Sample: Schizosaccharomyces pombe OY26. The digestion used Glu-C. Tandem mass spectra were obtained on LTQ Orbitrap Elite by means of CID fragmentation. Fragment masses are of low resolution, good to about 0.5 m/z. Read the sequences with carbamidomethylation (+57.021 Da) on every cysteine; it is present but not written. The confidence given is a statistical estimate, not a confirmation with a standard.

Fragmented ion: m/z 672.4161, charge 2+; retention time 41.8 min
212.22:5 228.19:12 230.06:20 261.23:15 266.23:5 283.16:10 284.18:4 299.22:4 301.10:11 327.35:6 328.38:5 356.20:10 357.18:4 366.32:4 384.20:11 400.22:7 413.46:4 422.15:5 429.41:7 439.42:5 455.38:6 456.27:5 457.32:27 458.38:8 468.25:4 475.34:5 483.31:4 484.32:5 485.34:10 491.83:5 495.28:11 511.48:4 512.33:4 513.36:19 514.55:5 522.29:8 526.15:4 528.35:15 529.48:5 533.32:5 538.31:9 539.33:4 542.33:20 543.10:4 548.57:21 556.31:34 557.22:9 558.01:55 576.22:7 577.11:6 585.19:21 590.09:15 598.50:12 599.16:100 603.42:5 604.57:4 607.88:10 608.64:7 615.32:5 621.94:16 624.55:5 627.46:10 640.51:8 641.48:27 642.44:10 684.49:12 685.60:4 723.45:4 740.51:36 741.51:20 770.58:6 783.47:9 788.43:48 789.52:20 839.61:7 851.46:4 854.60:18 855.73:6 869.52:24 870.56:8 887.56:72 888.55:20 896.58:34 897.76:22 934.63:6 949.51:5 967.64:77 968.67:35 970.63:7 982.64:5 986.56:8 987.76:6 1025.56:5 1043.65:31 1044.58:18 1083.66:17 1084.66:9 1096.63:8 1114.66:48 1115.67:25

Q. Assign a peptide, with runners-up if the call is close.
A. TKAGVVKGKTLLE 0.99

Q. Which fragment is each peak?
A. 261.23 = y2 | 475.34 = y4 | 603.42 = y5 | 788.43 = y7 | 887.56 = y8 | 986.56 = y9 | 1043.65 = y10 | 522.29 = y10 2+ | 1114.66 = y11 | 558.01 = y11 2+ | 621.94 = y12 2+ | 230.06 = b2 | 301.10 = b3 | 457.32 = b5 | 556.31 = b6 | 684.49 = b7 | 869.52 = b9 | 970.63 = b10 | 1083.66 = b11 | 542.33 = b11 2+ | 599.16 = b12 2+ | 356.20 = y3-H2O | 1025.56 = y10-H2O | 1096.63 = y11-H2O | 212.22 = b2-H2O | 283.16 = b3-H2O | 538.31 = b6-H2O | 723.45 = b8-H2O | 851.46 = b9-H2O | 528.35 = a6 | 458.38 = b5 isotope | 557.22 = b6 isotope | 685.60 = b7 isotope | 789.52 = y7 isotope | 888.55 = y8 isotope | 1044.58 = y10 isotope | 1084.66 = b11 isotope | 1115.67 = y11 isotope

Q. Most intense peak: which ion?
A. Peak at m/z 599.16, assigned b12 2+: the first 12 residues (TKAGVVKGKTLL), charge 2+.

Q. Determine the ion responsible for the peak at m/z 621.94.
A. The peak at m/z 621.94 is assigned to y12 2+, which represents the last 12 residues (KAGVVKGKTLLE), charge 2+.